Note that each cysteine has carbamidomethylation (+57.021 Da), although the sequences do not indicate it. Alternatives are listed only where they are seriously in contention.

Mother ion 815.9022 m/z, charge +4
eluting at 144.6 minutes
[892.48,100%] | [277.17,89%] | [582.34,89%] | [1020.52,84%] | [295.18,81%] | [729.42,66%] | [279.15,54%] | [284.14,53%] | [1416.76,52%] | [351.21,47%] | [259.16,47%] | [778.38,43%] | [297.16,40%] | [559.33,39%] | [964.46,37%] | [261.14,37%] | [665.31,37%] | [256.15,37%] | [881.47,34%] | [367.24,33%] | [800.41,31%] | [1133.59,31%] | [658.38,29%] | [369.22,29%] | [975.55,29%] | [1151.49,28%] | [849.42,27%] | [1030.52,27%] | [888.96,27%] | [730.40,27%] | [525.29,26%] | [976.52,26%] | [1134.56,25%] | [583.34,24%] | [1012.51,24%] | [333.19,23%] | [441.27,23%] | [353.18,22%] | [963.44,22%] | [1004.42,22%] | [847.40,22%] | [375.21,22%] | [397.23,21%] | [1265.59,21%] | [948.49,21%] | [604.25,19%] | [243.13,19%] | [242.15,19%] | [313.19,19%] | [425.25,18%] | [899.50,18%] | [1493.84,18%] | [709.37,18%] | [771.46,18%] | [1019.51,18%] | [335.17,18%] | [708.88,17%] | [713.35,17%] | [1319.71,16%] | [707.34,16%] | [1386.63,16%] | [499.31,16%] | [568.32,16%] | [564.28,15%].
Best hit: CTPSENSDLFYAVPWSCGTLGFLVAAEIR
Reliability: low
Not ruled out: none
Peak assignments: {"658.38": "y6", "975.55": "y9", "1151.49": "b10", "888.96": "y16++", "771.46": "y7"}

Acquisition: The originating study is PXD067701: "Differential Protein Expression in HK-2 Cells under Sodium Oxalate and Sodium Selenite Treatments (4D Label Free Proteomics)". The specimen is from Homo sapiens. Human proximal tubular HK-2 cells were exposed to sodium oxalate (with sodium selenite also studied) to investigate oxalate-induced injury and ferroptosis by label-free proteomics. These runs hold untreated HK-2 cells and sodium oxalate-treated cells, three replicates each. Protease for the digest: trypsin. Data were collected with HCD fragmentation on Q Exactive.